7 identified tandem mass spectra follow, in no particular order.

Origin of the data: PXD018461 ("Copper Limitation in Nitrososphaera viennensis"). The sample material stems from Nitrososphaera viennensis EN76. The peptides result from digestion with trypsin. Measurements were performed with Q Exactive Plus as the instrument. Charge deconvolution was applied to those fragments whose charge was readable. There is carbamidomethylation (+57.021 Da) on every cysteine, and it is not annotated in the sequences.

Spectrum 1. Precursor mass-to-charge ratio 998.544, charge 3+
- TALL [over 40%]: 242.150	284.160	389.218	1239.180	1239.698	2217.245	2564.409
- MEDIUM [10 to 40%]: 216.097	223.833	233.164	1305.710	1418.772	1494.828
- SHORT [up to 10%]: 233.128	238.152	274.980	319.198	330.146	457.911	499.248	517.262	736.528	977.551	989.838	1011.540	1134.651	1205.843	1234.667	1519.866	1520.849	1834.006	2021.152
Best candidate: STIQSPYPVSTLSLTIATGVLERADFVK
Confidence: 90%
From protein: Histidinol-phosphate aminotransferase (hisC, A0A060HT08)
Labelled peaks: 216.097: internal QS; 242.150: internal IQ; 284.160: b3-H2O; 499.248: b5-H2O; 517.262: b5; 977.551: y8; 1234.667: y11; 1239.180: y23^2; 1305.710: y12; 1418.772: y13; 1519.866: y14; 2021.152: y19; 2217.245: y21; 2564.409: y24

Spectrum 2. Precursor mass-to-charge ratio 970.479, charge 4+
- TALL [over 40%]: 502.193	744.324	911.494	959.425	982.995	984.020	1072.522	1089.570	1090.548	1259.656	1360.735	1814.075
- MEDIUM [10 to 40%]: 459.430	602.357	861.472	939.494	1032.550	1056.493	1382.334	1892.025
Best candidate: AVMEGQSQQLPSMADLEVSGPSYLTGLLDCVGEIKR
Confidence: 90%
From protein: Putative translin family protein (NVIE_012250, A0A060HIW3)
Labelled peaks: 502.193: internal PSMAD; 602.357: y5; 861.472: y7; 939.494: y17^2; 959.425: b9; 982.995: y18^2; 1032.550: y19^2; 1072.522: b10; 1089.570: y9; 1259.656: y11; 1360.735: y12

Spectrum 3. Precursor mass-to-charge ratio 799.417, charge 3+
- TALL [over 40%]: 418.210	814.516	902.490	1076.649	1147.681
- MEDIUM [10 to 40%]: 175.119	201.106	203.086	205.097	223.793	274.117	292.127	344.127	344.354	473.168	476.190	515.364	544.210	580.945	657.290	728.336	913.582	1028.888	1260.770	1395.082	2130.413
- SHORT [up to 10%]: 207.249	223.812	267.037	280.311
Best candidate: FGSAMVPMDEALAYVAIDLVKR
Confidence: 90%
From protein: Imidazoleglycerol-phosphate dehydratase (hisB, A0A060HJ64)
Labelled peaks: 175.119: y1; 203.086: internal AM; 205.097: b2; 274.117: b3-H2O; 292.127: b3; 344.127: internal PMD; 473.168: internal PMDE; 476.190: b5-H2O; 515.364: y4; 544.210: internal PMDEA; 657.290: internal PMDEAL; 814.516: y7; 902.490: y16^2; 913.582: y8; 1076.649: y9; 1147.681: y10; 1260.770: y11

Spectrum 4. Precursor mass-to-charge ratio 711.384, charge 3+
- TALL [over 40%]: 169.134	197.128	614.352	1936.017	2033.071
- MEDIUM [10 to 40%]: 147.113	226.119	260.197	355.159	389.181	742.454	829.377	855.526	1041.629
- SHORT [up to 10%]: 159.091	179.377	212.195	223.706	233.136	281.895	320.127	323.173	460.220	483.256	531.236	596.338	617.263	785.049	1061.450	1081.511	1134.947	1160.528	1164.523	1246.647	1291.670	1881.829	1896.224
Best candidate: VPPQYAGQSYSVIKPAGELK
Confidence: 90%
From protein: Putative ribosome maturation protein SDO1 (NVIE_000230, A0A060HKU3)
Labelled peaks: 147.113: y1; 169.134: a2; 197.128: b2; 226.119: internal PQ; 260.197: y2; 323.173: internal PPQ; 355.159: internal PAGE; 389.181: internal PQY; 460.220: internal PQYA; 596.338: y6-H2O; 614.352: y6; 855.526: y8; 1041.629: y10; 1160.528: b11-H2O; 1936.017: y18; 2033.071: y19

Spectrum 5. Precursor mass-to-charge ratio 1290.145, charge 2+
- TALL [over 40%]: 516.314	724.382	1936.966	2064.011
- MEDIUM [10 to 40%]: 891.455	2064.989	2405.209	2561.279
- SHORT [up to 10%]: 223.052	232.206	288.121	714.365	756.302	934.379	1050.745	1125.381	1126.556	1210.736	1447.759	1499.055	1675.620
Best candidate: VVESIDAMTADWTRLPYDVIER
Confidence: 90%
From protein: GMP synthase [glutamine-hydrolyzing] (guaA, A0A060HM86)
Labelled peaks: 288.121: internal TAD; 516.314: y4; 714.365: b7; 724.382: y11^2; 891.455: y7; 1126.556: y19^2; 1447.759: y11; 1936.966: y16; 2064.011: b18; 2405.209: b21

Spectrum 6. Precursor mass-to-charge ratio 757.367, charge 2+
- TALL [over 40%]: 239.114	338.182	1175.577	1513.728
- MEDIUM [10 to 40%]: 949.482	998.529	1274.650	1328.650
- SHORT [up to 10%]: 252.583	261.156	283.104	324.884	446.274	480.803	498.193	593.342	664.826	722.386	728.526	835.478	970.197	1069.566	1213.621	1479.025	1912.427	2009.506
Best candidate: NADGSAYIEFGKNK
Confidence: 99%
From protein: Exosome complex component Rrp41 (ecx1, A0A060HEZ9)
Labelled peaks: 261.156: y2; 283.104: b3-H2O; 446.274: y4; 498.193: b6-H2O; 593.342: y5; 664.826: y12^2; 722.386: y6; 835.478: y7; 998.529: y8; 1069.566: y9; 1213.621: y11; 1328.650: y12; 1513.728: prec

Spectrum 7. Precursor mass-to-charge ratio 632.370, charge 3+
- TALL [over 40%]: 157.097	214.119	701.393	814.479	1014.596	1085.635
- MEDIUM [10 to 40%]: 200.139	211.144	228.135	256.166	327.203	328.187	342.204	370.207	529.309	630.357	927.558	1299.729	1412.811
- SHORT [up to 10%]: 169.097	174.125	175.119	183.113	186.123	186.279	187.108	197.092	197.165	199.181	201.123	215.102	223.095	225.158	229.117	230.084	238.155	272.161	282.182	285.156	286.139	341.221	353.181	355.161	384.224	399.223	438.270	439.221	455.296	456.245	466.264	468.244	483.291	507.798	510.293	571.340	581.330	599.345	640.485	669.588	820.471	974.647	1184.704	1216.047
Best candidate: GVVNILDVASILATPKER
Confidence: 99%
From protein: Putative inosine-5'-monophosphate dehydrogenase (NVIE_023640, A0A060HJ75)
Labelled peaks: 157.097: b2; 175.119: y1; 183.113: internal SI-H2O; 186.123: internal VN-CO; 187.108: internal DV-CO; 200.139: internal NI-CO; 201.123: internal SI; 214.119: internal VN; 215.102: internal DV; 228.135: internal NI; 229.117: internal LD; 238.155: b3-H2O; 256.166: b3; 272.161: internal ASI; 286.139: internal DVA; 327.203: internal VNI; 328.187: internal LDV; 341.221: internal NIL; 342.204: internal ILD; 353.181: b4-NH3; 370.207: b4; 399.223: y7-NH3^2; 455.296: a5; 456.245: internal NILD; 466.264: b5-NH3; 483.291: b5; 507.798: y9^2; 529.309: y4; 630.357: y5; 701.393: y6; 814.479: y7; 820.471: y15^2; 927.558: y8; 1014.596: y9; 1085.635: y10; 1184.704: y11; 1299.729: y12; 1412.811: y13